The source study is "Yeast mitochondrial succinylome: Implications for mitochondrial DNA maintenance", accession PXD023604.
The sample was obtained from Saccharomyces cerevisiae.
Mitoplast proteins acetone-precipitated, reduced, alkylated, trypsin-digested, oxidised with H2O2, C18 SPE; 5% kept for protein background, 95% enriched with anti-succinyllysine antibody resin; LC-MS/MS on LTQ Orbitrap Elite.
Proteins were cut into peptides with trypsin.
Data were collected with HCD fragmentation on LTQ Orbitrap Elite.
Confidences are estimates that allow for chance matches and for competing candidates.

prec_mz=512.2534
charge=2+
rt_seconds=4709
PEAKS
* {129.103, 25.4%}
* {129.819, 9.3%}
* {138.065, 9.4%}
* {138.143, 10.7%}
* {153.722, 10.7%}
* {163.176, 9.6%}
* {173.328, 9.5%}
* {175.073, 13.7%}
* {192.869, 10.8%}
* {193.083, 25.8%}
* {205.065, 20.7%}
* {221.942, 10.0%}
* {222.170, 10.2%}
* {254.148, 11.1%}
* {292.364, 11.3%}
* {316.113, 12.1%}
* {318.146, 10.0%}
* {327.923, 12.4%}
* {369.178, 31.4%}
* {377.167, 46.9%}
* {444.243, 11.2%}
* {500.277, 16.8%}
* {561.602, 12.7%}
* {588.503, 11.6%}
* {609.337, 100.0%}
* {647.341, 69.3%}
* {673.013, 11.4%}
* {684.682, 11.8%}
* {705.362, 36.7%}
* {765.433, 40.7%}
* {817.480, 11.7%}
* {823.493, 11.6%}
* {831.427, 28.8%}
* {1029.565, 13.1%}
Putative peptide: KEELFPSSS
Confidence: 70%
Measured neutral mass: 1022.492 Da
Fragment matches: b5 = 647.341, y4 = 377.167, b3-H2O = 369.178, b7 = 831.427, y2 = 193.083, b4 = 500.277, y2-H2O = 175.073